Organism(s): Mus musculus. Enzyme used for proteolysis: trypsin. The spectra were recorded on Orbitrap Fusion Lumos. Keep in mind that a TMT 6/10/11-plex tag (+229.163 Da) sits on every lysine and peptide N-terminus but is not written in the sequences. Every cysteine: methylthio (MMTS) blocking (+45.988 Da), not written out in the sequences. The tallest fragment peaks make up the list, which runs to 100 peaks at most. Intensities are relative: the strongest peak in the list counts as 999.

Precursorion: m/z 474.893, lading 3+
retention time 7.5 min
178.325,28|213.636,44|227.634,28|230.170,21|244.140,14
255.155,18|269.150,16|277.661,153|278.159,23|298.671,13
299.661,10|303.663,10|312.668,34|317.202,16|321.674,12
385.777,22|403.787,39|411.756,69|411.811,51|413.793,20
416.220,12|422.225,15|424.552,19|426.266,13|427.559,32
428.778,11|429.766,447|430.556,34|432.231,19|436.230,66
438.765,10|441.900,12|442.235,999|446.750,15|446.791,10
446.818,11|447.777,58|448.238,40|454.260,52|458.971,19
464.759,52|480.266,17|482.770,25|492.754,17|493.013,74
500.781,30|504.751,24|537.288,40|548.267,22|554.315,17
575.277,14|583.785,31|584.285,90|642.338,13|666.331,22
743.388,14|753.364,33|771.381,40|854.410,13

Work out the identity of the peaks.
227.634 is b2²⁺, 230.170 is tag ion, 244.140 is y2-H3PO4, 269.150 is b3-H2O²⁺, 277.661 is y5-H3PO4²⁺, 278.159 is b3²⁺, 312.668 is b4-H2O²⁺, 317.202 is b1, 321.674 is b4²⁺, 426.266 is a2, 442.235 is prec-H3PO4³⁺, 454.260 is b2, 504.751 is y9-H3PO4²⁺, 554.315 is y5-H3PO4, 642.338 is b4, 743.388 is a5, 771.381 is b5

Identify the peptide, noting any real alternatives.
- SHTSEGPRS(+79.97)R | 99%

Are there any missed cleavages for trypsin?
Uncut after R8; total 1.

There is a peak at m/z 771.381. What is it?
The ion observed at m/z 771.381 is b5. It represents the first 5 residues (SHTSE), charge 1+.

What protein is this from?
Protein NDRG1 (Ndrg1, Q62433), residues 344 to 353.

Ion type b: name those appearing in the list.
b1, b2, b3, b4 and b5.